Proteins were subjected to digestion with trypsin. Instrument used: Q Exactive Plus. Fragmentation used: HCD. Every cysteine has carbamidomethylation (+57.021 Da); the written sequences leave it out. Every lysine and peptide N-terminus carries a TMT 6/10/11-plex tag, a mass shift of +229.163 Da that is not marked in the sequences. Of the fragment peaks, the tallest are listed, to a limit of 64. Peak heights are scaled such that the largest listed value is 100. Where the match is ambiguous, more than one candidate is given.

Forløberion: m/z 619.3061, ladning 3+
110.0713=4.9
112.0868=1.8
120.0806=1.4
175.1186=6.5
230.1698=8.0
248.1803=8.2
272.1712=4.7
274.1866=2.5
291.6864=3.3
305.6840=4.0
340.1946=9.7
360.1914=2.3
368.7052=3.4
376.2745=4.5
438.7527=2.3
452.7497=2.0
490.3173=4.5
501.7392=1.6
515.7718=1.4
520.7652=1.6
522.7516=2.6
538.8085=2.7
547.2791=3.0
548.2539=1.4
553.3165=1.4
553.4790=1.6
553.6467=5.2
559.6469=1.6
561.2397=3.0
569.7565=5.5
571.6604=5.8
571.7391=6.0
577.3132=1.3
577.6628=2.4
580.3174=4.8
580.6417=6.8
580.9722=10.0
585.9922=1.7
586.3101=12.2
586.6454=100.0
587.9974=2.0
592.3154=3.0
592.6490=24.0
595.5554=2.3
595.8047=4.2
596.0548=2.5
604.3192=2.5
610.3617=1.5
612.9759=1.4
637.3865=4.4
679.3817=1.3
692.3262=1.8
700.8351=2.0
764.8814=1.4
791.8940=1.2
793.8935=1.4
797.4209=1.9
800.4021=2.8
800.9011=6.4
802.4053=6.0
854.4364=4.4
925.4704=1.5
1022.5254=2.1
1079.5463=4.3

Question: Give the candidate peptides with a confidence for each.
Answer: {"RSHS[Phospho]GPAGCFNK": "99%"}

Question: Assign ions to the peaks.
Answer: {"110.07": "immonium H", "112.09": "immonium R-NH3", "120.08": "immonium F", "230.17": "cleaved tag", "305.68": "b3^2", "340.19": "b4-H3PO4^2", "368.71": "b5-H3PO4^2", "376.27": "y1", "452.75": "b7-H3PO4^2", "490.32": "y2", "501.74": "b7^2", "586.65": "precursor-H3PO4^3", "610.36": "b3", "637.39": "y3", "679.38": "b4-H3PO4", "797.42": "y4", "854.44": "y5", "925.47": "y6", "1022.53": "y7", "1079.55": "y8"}

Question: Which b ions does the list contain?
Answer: b3 and b7.

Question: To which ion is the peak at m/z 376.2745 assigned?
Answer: m/z: 376.2745 | Ion: y1 | Description: the last residue (K), charge 1+

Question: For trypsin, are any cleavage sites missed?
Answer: The enzyme failed to cut after R1, giving a count of 1.